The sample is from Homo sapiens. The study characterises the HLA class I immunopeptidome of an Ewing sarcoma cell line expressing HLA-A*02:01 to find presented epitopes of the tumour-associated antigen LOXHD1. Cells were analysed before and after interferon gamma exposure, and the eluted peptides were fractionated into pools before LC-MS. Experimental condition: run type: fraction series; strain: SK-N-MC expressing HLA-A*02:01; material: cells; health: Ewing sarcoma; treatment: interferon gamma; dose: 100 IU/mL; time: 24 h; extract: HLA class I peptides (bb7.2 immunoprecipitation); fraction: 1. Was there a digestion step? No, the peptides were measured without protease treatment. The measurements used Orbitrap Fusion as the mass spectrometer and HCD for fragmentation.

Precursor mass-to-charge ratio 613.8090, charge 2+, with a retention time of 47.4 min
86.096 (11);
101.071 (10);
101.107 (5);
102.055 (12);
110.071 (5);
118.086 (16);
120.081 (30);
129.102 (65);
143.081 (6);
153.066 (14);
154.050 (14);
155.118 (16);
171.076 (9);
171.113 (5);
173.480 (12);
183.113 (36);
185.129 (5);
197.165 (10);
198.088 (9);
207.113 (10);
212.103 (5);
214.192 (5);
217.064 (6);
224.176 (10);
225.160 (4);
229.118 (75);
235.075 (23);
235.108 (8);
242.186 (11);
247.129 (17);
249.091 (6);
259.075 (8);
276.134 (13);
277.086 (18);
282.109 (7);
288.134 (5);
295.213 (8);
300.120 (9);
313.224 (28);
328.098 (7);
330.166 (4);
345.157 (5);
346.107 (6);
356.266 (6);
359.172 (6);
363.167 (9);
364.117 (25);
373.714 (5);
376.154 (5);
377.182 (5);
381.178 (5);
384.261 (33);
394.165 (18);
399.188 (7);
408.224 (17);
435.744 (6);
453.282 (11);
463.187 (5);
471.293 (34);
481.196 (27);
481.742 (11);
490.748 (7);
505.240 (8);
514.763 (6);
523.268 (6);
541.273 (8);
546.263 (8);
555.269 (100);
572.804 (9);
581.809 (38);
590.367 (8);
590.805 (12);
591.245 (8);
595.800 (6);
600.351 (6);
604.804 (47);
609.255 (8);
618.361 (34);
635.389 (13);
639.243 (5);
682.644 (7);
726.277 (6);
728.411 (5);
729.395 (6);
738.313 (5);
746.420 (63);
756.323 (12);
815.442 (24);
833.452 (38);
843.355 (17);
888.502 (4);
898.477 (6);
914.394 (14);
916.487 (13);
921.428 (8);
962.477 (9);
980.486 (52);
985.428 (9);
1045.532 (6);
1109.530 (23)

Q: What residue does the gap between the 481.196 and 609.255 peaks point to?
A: A gap of 128.059 fits glutamine (Q), residue mass 128.059.

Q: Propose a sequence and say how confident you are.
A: KLAASFQSM(ox)EV
Probability: 99%
Close rivals: none

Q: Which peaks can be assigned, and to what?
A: 118.086 [y1 +V] | 247.129 [y2 +E] | 394.165 [y3 +M(ox)] | 481.196 [y4 +S] | 609.255 [y5 +Q] | 756.323 [y6 +F] | 843.355 [y7 +S] | 914.394 [y8 +A] | 985.428 [y9 +A] | 242.186 [b2 +KL] | 313.224 [b3 +A] | 384.261 [b4 +A] | 471.293 [b5 +S] | 618.361 [b6 +F] | 746.420 [b7 +Q] | 373.714 [b7++] | 833.452 [b8 +S] | 980.486 [b9 +M(ox)] | 490.748 [b9++] | 1109.530 [b10 +E] | 555.269 [b10++] | 229.118 [y2-H2O] | 330.166 [y3-CH4SO] | 376.154 [y3-H2O] | 463.187 [y4-H2O] | 591.245 [y5-H2O] | 738.313 [y6-H2O] | 921.428 [y9-CH4SO] | 224.176 [b2-H2O] | 225.160 [b2-NH3] | 295.213 [b3-H2O] | 453.282 [b5-H2O] | 600.351 [b6-H2O] | 728.411 [b7-H2O] | 729.395 [b7-NH3] | 815.442 [b8-H2O] | 408.224 [b8-H2O++] | 916.487 [b9-CH4SO] | 962.477 [b9-H2O] | 481.742 [b9-H2O++] | 1045.532 [b10-CH4SO] | 546.263 [b10-H2O++] | 101.107 [a1] | 214.192 [a2] | 356.266 [a4] | 590.367 [a6] | 581.809 [prec-CH4SO++] | 604.804 [prec-H2O++] | 143.081 [internal AA] | 185.129 [internal LA] | 207.113 [internal SF-CO] | 217.064 [internal SM(ox)-H2O] | 235.075 [internal SM(ox)] | 235.108 [internal SF] | 249.091 [internal M(ox)E-CO] | 259.075 [internal M(ox)E-H2O] | 276.134 [internal FQ] | 277.086 [internal M(ox)E] | 345.157 [internal SFQ-H2O] | 346.107 [internal SM(ox)E-H2O] | 363.167 [internal SFQ] | 364.117 [internal SM(ox)E] | 377.182 [internal AASF] | 86.096 [imm L/I] | 101.071 [imm Q] | 102.055 [imm E] | 120.081 [imm F]